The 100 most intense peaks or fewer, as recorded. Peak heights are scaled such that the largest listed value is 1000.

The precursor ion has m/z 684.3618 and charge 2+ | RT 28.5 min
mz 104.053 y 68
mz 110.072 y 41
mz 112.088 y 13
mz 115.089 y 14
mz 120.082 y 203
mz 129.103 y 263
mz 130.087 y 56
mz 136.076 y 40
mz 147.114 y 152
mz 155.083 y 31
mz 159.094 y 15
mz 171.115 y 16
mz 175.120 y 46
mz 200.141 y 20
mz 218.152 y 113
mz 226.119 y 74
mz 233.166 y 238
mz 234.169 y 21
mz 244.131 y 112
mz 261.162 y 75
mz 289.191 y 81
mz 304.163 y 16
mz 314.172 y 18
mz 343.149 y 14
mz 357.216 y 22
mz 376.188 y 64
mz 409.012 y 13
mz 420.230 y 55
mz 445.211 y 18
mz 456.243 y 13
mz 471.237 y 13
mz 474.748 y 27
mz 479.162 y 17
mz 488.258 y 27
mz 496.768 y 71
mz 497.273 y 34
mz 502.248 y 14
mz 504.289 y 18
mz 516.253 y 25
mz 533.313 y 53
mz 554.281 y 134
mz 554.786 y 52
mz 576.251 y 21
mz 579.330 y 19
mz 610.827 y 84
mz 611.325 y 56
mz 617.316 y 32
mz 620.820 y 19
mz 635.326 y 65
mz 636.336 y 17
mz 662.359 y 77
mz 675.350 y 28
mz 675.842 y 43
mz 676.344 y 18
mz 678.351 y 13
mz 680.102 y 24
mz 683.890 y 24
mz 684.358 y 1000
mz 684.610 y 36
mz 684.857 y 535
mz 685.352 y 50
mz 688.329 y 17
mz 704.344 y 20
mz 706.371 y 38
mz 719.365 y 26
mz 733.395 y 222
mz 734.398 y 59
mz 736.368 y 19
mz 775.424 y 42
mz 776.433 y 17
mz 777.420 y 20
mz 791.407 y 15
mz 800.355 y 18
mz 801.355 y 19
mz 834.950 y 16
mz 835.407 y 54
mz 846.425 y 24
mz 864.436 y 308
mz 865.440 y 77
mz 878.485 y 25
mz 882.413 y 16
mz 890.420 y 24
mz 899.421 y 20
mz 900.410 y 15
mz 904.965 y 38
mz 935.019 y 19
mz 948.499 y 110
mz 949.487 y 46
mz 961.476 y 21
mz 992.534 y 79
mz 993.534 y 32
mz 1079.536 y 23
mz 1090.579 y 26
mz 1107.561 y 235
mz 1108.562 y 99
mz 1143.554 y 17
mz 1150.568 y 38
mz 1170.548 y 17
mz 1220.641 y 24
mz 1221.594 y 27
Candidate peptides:
- FLDKMAELMAAK (very strong, 99%)
Elemental formula: C61H102N14O17S2 | Matched intensity: 83% | Cleavages seen: 11 of 11 | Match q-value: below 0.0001 | Protein: RNA polymerase sigma factor 54 interaction domain protein (DEACI_0291, A0A8S0W9Y9) | Taxon: Acididesulfobacillus acetoxydans | Neutral mass: 1366.709 Da | Order not fixed by the main ion series: none
Labelled peaks: 147.114 is y(1) | 218.152 is y(2) | 289.191 is y(3) | 420.230 is y(4) | 533.313 is y(5) | 662.359 is y(6) | 733.395 is y(7) | 864.436 is y(8) | 992.534 is y(9) | 496.768 is y(9)^2 | 1107.561 is y(10) | 554.281 is y(10)^2 | 1220.641 is y(11) | 610.827 is y(11)^2 | 261.162 is b(2) | 376.188 is b(3) | 504.289 is b(4) | 635.326 is b(5) | 706.371 is b(6) | 835.407 is b(7) | 948.499 is b(8) | 474.748 is b(8)^2 | 1079.536 is b(9) | 1150.568 is b(10) | 1221.594 is b(11) | 129.103 is y(1)-H2O | 130.087 is y(1)-NH3 | 200.141 is y(2)-H2O | 846.425 is y(8)-H2O | 488.258 is y(9)-NH3^2 | 617.316 is b(5)-H2O | 233.166 is a(2) | 675.350 is p-H2O^2 | 675.842 is p-NH3^2 | 684.358 is p^2 | 244.131 is internal DK | 314.172 is internal AEL | 357.216 is internal LDK | 445.211 is internal MAEL | 104.053 is immonium M | 120.082 is immonium F | 234.169 is a(2) iso1 | 497.273 is y(9)^2 iso1 | 554.786 is y(10)^2 iso1 | 611.325 is y(11)^2 iso1 | 676.344 is p-NH3^2 iso1 | 684.857 is p^2 iso1 | 685.352 is p^2 iso2 | 734.398 is y(7) iso1 | 865.440 is y(8) iso1 | 993.534 is y(9) iso1 | 1108.562 is y(10) iso1

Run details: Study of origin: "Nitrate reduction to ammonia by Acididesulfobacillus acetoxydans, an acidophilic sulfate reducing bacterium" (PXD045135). Species: Acididesulfobacillus acetoxydans. Experimental condition: strain: DSM 29876; material: cells; medium: anoxic basal medium with glycerol and yeast extract; time: mid-exponential phase; treatment: nitrate as electron acceptor (20 mM nitrate). Protein cleavage by trypsin. Acquisition details: instrument Orbitrap Exploris 480, fragmentation HCD.